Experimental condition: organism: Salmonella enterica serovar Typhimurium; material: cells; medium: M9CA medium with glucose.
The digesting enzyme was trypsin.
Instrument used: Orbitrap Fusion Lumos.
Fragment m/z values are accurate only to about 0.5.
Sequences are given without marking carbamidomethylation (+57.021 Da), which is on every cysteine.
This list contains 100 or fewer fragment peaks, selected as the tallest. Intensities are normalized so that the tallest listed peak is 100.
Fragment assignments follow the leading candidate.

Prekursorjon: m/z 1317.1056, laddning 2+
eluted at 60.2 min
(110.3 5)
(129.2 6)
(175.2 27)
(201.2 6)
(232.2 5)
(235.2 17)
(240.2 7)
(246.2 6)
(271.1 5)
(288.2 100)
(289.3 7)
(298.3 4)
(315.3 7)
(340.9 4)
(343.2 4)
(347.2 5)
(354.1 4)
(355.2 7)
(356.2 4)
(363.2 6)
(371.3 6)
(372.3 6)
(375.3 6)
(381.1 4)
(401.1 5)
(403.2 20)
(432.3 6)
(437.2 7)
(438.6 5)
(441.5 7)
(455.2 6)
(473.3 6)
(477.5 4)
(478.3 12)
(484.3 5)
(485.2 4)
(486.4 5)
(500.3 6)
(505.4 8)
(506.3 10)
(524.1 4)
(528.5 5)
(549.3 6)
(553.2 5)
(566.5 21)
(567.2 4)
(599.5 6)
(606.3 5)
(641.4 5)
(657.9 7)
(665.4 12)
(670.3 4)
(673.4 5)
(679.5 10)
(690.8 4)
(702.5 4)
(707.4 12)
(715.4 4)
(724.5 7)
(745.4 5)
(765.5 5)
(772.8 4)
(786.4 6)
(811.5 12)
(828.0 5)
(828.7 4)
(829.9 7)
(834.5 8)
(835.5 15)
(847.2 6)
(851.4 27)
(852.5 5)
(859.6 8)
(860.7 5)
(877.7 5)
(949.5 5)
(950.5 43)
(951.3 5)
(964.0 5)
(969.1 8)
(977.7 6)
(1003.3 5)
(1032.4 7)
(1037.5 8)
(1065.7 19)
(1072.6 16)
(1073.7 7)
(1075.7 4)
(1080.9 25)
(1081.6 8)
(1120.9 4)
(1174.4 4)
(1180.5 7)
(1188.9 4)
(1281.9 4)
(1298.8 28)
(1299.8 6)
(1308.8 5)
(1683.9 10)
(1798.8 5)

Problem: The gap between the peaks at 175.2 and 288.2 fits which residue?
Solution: The peaks are 113.0 apart, matching leucine or isoleucine (L/I) with residue mass 113.1.

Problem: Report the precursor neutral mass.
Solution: Multiplying (m/z − 1.00728) by 2 gives a neutral mass of 2632.197 Da.

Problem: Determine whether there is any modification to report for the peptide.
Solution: No, none to report.

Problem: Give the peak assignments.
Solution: 175.2 [y1+], 288.2 [y2+], 403.2 [y3+], 566.5 [y4+], 665.4 [y5+], 851.4 [y6+], 1065.7 [y8+], 1180.5 [y9+], 1683.9 [y13+], 1798.8 [y14+], 1080.9 [y17++], 473.3 [b5+], 707.4 [b7+], 835.5 [b8+], 549.3 [y4-NH3+], 834.5 [y6-NH3+], 240.2 [b3-H2O+], 455.2 [b5-H2O+], 553.2 [b6-NH3+], 679.5 [a7+], 950.5 [b9+ or y7+], 110.3 [H immonium], 852.5 [y6+ M+1]

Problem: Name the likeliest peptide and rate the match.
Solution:
1. GTVTNPHQDKNCTDDVWVYDLR (prob. 0.99)